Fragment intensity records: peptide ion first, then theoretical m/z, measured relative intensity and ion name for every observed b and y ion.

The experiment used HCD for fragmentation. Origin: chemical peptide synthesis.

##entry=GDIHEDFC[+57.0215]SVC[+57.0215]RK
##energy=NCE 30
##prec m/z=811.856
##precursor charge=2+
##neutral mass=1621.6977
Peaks
423.199[25] b_4
463.245[9] y_3
552.241[15] b_5
649.345[3] y_5
667.268[5] b_6
669.290[89] y_10++
725.832[100] y_11++
738.803[12] b_12++
809.376[16] y_6
814.337[4] b_7
956.444[25] y_7
1071.471[44] y_8
1200.514[56] y_9
1337.573[4] y_10
//

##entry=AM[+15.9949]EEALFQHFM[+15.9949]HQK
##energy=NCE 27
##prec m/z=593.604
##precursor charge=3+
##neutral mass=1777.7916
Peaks
147.113[2] y_1
219.080[26] b_2
275.171[3] y_2
348.122[7] b_3
412.230[3] y_3
422.200[2] y_6++
477.165[3] b_4
486.229[2] y_7++
537.240[1] b_9++
548.202[2] b_5
559.266[3] y_4
559.764[11] y_8++
616.306[11] y_9++
651.824[23] y_10++
661.286[2] b_6
706.334[5] y_5
716.346[26] y_11++
752.821[1] b_12++
780.867[100] y_12++
808.355[1] b_7
816.850[1] b_13++
843.393[5] y_6
854.385[3] y_13++
936.413[1] b_8
971.452[2] y_7
1118.520[2] y_8
1231.604[1] y_9
//

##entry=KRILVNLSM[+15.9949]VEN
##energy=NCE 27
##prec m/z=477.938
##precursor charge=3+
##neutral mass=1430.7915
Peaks
133.061[100] y_1
419.287[3] b_7++
462.803[13] b_8++
536.321[90] b_9++
585.855[67] b_10++
610.440[6] b_5
650.376[48] b_11++
724.483[3] b_6
822.366[3] y_7
837.567[5] b_7
924.599[4] b_8
1071.634[5] b_9
//

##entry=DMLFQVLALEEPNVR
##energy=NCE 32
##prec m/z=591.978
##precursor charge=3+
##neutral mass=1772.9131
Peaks
175.119[28] y_1
247.075[42] b_2
360.159[36] b_3
485.283[100] y_4
507.227[19] b_4
614.326[48] y_5
635.286[14] b_5
734.354[35] b_6
743.368[78] y_6
856.452[40] y_7
927.489[43] y_8
1040.573[16] y_9
//

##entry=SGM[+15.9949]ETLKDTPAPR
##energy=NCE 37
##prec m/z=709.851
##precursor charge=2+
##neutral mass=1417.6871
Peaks
145.061[6] b_2
175.119[11] y_1
272.172[12] y_2
292.096[13] b_3
343.209[3] y_3
392.719[5] y_7++
421.139[6] b_4
440.262[35] y_4
449.261[3] y_8++
499.785[7] y_9++
522.186[5] b_5
541.309[100] y_5
564.306[5] y_10++
637.824[4] y_11++
656.336[59] y_6
666.335[3] y_12++
784.431[61] y_7
878.392[6] b_8
897.515[41] y_8
979.440[2] b_9
998.563[33] y_9
1127.605[15] y_10
//

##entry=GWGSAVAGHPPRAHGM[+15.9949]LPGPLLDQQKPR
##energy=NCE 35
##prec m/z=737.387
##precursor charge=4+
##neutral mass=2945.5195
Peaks
175.119[48] y_1
244.108[93] b_2
272.172[62] y_2
301.130[13] b_3
386.209[17] y_6++
388.162[10] b_4
400.267[26] y_3
442.751[16] y_7++
459.199[11] b_5
528.325[35] y_4
547.819[35] y_9++
558.267[11] b_6
576.330[15] y_10++
618.306[12] b_19+++
624.857[72] y_11++
656.384[90] y_5
681.399[10] y_12++
691.347[10] b_14++
708.721[28] y_19+++
719.858[11] b_15++
771.411[100] y_6
773.415[13] y_21+++
793.376[14] b_16++
797.094[19] y_22+++
823.385[31] b_9
830.117[18] y_23+++
849.918[25] b_17++
884.495[57] y_7
901.814[42] y_26+++
926.955[35] b_19++
997.579[19] y_8
1062.578[76] y_19++
1094.632[25] y_9
1151.653[29] y_10
1248.706[60] y_11
//

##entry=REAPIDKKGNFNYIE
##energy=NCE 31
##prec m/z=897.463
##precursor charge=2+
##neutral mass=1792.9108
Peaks
148.060[1] y_1
261.145[4] y_2
286.151[9] b_2
357.188[19] b_3
424.208[1] y_3
454.241[2] b_4
469.775[2] b_8++
538.251[2] y_4
555.307[4] b_10++
567.325[18] b_5
628.841[12] b_11++
682.352[83] b_6
685.862[38] b_12++
767.394[81] b_13++
810.447[49] b_7
823.936[100] b_14++
938.542[27] b_8
984.479[10] y_8
995.563[4] b_9
1109.606[6] b_10
1112.573[19] y_9
1227.600[2] y_10
1256.675[6] b_11
1370.718[4] b_12
1437.737[2] y_12
//

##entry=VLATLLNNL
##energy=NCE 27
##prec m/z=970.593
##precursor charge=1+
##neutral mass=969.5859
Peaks
213.160[17] b_2
246.145[14] y_2
284.197[12] b_3
360.188[22] y_3
385.245[55] b_4
473.272[25] y_4
498.329[100] b_5
586.356[15] y_5
611.413[45] b_6
687.404[11] y_6
725.456[21] b_7
758.441[6] y_7
839.499[21] b_8
//